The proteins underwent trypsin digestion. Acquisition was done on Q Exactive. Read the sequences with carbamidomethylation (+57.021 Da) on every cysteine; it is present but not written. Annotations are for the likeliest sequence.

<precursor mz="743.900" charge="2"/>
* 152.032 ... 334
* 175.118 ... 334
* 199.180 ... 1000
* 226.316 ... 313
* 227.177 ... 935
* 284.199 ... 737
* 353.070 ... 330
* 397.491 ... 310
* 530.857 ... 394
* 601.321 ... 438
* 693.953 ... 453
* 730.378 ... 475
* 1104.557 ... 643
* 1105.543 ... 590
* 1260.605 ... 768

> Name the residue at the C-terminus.
Arginine, R.

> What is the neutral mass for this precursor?
Neutral mass = 2 × (m/z − 1.00728) = 1485.785 Da.

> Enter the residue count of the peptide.
13 residues in total.

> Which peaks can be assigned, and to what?
175.12: y1, 601.32: y5, 730.38: y6, 1104.56: y9, 1260.61: y11, 227.18: b2, 284.20: b3, 199.18: a2

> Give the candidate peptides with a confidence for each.
#1 LLGVTCLEELSPR [secure, 99%]

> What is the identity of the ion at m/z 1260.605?
Identity of m/z 1260.605: y11 - the last 11 residues (GVTCLEELSPR), charge 1+.

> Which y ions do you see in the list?
y1, y5, y6, y9 and y11.